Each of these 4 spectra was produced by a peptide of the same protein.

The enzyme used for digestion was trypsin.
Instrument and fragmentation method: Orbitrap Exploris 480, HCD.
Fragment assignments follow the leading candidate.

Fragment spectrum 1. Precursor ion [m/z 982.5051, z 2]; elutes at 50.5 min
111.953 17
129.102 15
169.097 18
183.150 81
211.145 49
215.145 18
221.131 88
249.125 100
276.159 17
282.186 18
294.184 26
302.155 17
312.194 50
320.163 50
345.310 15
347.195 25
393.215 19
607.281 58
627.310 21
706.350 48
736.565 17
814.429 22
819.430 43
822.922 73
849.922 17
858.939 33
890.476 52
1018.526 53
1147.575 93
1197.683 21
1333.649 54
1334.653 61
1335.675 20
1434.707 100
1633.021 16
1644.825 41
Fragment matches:
y1-H2O	129.102
int AP	169.097
int PI-CO	183.150
int PI	211.145
a2	221.131
b2	249.125
y2	276.159
int PIT-H2O	294.184
b3-H2O	302.155
int PIT	312.194
b3	320.163
y3	347.195
y5	607.281
y6	706.350
y7	819.430
y14^2	822.922
y15-NH3^2	849.922
y8	890.476
y9	1018.526
y10	1147.575
y11	1333.649
y11 isotope	1334.653
y12	1434.707
y14	1644.825
Potential peptides:
1. TFAPITWEQALVEMAEK (confidence 99%)

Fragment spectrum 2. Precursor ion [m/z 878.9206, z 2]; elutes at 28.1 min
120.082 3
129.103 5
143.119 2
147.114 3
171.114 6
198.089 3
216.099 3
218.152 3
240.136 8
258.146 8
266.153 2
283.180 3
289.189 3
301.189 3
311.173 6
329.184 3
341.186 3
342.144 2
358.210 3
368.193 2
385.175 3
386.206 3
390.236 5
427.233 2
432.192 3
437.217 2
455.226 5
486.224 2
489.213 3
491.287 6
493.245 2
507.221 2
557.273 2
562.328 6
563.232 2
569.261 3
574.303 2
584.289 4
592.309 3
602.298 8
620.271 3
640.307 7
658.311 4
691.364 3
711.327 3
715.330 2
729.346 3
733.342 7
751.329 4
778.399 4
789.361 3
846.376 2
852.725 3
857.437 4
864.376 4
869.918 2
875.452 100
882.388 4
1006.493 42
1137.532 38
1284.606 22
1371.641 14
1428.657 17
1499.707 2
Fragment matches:
immonium F	120.082
y1-H2O	129.103
a2	143.119
y1	147.114
b2	171.114
int GSA-H2O	198.089
int GSA	216.099
y2	218.152
b3-H2O	240.136
b3	258.146
y3	289.189
a4	301.189
b4-H2O	311.173
b4	329.184
a5	358.210
b5-H2O	368.193
int PSEA	385.175
b5	386.206
y4	390.236
b6-H2O	455.226
int PSEAT	486.224
y5	491.287
y6	562.328
b7-H2O	602.298
y7	691.364
b8-H2O	733.342
y8	778.399
y9-H2O	857.437
b9-H2O	864.376
precursor-H2O^2	869.918
y9	875.452
b9	882.388
y10	1006.493
y11	1137.532
y12	1284.606
y13	1371.641
y14	1428.657
y15	1499.707
Potential peptides:
1. LGSAGSFMMPSEATTAAK (confidence 99%)

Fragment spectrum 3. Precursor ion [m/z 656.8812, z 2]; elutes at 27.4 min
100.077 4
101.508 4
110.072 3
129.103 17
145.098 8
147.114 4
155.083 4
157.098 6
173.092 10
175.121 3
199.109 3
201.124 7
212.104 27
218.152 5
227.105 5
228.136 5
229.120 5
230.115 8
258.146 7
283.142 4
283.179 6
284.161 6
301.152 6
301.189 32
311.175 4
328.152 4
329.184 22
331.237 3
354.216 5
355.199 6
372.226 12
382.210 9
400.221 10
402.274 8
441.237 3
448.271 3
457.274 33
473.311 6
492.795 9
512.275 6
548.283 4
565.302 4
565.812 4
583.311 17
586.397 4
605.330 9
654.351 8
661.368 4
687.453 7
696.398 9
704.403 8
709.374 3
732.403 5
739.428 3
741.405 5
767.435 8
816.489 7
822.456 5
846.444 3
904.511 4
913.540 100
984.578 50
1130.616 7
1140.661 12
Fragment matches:
y1-H2O	129.103
a2	145.098
y1	147.114
b2-H2O	155.083
int GV	157.098
b2	173.092
int PE-CO	199.109
y2-NH3	201.124
b3-H2O	212.104
y2	218.152
int PE	227.105
int GVA	228.136
b3	230.115
int TGV	258.146
a4	301.189
b4-H2O	311.175
int PET	328.152
b4	329.184
y3	331.237
a5	372.226
b5-H2O	382.210
b5	400.221
y4	402.274
int PETL	441.237
y9-H2O^2	448.271
y9^2	457.274
y5	473.311
y10^2	492.795
int PETLA	512.275
int PETLAA	583.311
y6	586.397
y8	816.489
y9	913.540
y10	984.578
y12	1140.661
Potential peptides:
1. ATGVAPETLAAIAK (confidence 99%)
Apparently also in the isolation window: EVIFHTLPESLVDKNTK [z=3] - b2 229.120, y5 605.330, y6 704.403, y8 904.511, y10 1130.616

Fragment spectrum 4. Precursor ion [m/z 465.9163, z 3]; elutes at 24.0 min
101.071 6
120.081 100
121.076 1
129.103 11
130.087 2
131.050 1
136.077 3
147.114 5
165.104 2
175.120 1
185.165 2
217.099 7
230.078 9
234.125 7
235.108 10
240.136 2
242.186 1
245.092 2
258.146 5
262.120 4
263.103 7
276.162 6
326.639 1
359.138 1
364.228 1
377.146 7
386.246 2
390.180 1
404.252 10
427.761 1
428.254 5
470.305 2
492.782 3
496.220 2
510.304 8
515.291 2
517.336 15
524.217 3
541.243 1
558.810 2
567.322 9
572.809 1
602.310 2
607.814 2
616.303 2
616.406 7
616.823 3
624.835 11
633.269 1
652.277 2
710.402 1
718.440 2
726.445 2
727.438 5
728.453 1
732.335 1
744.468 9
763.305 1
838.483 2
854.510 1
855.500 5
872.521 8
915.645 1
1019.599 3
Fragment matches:
immonium Q	101.071
immonium F	120.081
y1-H2O	129.103
y1-NH3	130.087
y1	147.114
int DN	230.078
int NF-CO	234.125
a2	235.108
int IK	242.186
b2-H2O	245.092
y2-H2O	258.146
int NF	262.120
b2	263.103
b3-H2O	359.138
y6-NH3^2	364.228
b3	377.146
y3-H2O	386.246
int NFQ	390.180
y3	404.252
y7-H2O^2	427.761
y7-NH3^2	428.254
a4	496.220
y8^2	510.304
y4	517.336
b4	524.217
y9-NH3^2	558.810
y9^2	567.322
b10-H2O^2	616.303
y5	616.406
y10^2	624.835
b5	652.277
y6-H2O	726.445
y6-NH3	727.438
y6	744.468
b6-NH3	763.305
y7-H2O	854.510
y7-NH3	855.500
y7	872.521
y8	1019.599
Potential peptides:
1. FDNFQQVIKEK (confidence 99%)

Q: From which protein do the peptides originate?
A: Molybdopterin oxidoreductase (C3Y92_08225, A0A4P6HJE4, Solidesulfovibrio carbinolicus).

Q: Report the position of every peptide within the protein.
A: TFAPITWEQALVEMAEK (118-134), LGSAGSFMMPSEATTAAK (164-181), ATGVAPETLAAIAK (304-317), FDNFQQVIKEK (504-514).

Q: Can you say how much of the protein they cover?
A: 60 out of 716 residues (8%).